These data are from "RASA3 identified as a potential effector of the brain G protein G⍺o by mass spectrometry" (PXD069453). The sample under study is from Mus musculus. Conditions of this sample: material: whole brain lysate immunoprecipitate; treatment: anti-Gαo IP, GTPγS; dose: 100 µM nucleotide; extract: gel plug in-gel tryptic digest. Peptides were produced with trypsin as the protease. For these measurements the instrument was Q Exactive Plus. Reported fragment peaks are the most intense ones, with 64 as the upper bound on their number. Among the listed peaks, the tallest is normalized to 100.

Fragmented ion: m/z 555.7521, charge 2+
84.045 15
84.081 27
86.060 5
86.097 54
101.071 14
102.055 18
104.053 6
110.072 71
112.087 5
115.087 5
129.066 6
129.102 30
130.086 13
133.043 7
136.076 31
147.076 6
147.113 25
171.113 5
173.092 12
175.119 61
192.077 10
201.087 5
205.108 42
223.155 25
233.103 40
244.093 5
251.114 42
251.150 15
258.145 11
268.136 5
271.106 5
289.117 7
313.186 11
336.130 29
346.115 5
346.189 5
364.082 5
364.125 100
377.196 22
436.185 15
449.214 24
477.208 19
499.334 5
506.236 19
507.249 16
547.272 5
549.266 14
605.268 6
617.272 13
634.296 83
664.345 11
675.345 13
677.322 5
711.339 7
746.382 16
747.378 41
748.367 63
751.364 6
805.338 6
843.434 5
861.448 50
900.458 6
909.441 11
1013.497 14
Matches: {"[-17.0265]-QDHIQEAMR": 0.99}
Modified residues: cyclisation to pyroglutamate on the N-terminus
Elemental formula: C45H71N15O16S
Matched intensity: 52%
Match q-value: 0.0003
From protein: Dedicator of cytokinesis protein 3 (Dock3, Q8CIQ7)
Protein positions: 719-727
Precursor neutral mass: 1109.490 Da
Residues whose order the peaks leave open: Q1-H3
Peak identities: 84.05 a1, 86.10 imm(L/I), 101.07 imm(Q), 102.06 imm(E), 104.05 imm(M), 110.07 imm(H), 112.09 imm(R-NH3), 173.09 int. EA-CO, 175.12 y1, 201.09 int. EA, 223.16 int. HI-CO, 251.15 int. HI, 336.13 a3, 346.12 b3-H2O, 364.13 b3, 377.20 y3, 449.21 a4, 477.21 b4, 506.24 y4, 605.27 b5, 617.27 y5-NH3, 634.30 y5, 747.38 y6, 805.34 b7